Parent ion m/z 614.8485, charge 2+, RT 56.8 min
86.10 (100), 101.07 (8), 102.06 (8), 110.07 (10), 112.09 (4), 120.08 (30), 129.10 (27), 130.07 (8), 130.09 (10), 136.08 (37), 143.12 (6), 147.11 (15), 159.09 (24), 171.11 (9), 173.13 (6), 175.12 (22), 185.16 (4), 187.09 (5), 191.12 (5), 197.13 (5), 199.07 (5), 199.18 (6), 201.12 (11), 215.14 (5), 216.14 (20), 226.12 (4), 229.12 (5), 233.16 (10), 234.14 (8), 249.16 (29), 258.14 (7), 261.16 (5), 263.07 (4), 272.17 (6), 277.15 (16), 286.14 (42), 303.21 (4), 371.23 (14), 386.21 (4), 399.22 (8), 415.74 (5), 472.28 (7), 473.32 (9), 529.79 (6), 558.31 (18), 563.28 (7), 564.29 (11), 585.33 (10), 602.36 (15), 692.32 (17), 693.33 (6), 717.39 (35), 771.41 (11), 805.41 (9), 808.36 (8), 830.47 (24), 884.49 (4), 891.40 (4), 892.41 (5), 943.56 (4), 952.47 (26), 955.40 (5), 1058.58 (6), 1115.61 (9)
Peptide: LGDLLDEGLKR
Assignment confidence: very high, 99%
Formula: C53H93N15O18 | Monoisotopic mass: 1227.6823 Da | Mass error: +0.1 ppm | Cleavages seen: 9 of 10 | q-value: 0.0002 | Observed mass: 1227.682 Da | Order taken from the database: G8-L9
Annotated peaks:
86.10,imm. L/I
286.14,b3
717.39,y6
830.47,y7
175.12,y1
558.31,y10++
602.36,y5
371.23,a4
201.12,internal DL-CO
171.11,b2
1115.61,y10
473.32,y4
399.22,b4
102.06,imm. E
472.28,y8++
258.14,a3
143.12,a2
1058.58,y9
529.79,y9++
229.12,internal DL
415.74,y7++
943.56,y8
112.09,imm. R-NH3
303.21,y2

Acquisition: Digestion: trypsin. Spectra were acquired by HCD fragmentation; the instrument was Q Exactive HF-X.